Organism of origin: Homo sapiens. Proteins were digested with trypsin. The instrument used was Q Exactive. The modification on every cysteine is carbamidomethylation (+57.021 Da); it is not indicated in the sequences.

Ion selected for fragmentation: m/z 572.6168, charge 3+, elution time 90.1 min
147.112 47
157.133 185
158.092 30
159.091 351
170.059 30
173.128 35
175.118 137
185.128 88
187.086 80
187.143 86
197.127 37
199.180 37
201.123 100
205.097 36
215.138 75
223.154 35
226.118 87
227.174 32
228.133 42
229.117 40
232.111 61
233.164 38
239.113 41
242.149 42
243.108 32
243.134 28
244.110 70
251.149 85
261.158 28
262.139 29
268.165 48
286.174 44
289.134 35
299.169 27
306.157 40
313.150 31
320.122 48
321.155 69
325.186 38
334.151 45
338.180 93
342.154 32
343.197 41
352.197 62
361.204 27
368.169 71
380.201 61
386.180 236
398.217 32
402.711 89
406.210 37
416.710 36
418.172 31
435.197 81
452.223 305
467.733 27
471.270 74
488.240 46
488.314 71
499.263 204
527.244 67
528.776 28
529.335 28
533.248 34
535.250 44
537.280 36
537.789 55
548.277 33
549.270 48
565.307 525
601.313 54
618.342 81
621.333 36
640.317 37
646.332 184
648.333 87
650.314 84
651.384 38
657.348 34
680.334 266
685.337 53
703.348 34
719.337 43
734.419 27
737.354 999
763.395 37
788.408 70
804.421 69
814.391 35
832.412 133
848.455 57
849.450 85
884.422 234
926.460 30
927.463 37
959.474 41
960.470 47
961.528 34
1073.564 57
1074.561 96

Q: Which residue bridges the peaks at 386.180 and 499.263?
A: Peak-to-peak difference 113.083; matches leucine or isoleucine (L/I), residue mass 113.084.

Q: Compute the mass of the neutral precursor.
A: The expression (m/z − 1.00728) × 3 evaluates to 1714.829 Da.

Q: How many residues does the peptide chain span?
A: 13 residues in total.

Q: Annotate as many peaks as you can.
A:
y_1 175.118
y_2 338.180
y_3 452.223
y_4 565.307
y_5 680.334
y_6 737.354
y_7 884.422
b_3 386.180
b_4 499.263
b_5 646.332
b_6 832.412
b_6²⁺ 416.710
y_1-NH3 158.092
y_2-NH3 321.155
y_3-NH3 435.197
y_4-NH3 548.277
y_6-H2O 719.337
y_8-NH3²⁺ 527.244
b_3-H2O 368.169
a_4 471.270
a_5 618.342
a_6 804.421
int(DL-CO) 201.123
int(FG) 205.097
int(HL-CO) 223.154
int(LN) 228.133
int(DL) 229.117
int(LF-CO) 233.164
int(TH) 239.113
int(HL) 251.149
int(LF) 261.158
int(FW-CO) 306.157
int(FGD) 320.122
int(FW) 334.151
int(THL) 352.197
int(HLF) 398.217
imm(W) 159.091

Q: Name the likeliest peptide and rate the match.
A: FTHLFWFGDLNYR - 0.99
Another precursor seems to contribute: AITIAGIPQSIIECVK, 3+, precursor 571.66. Ions: y_1 147.112, b_2 185.128, b_3 286.174, y_3 406.210, y_4 535.250, y_5 648.333, y_7 848.455, y_9 1073.564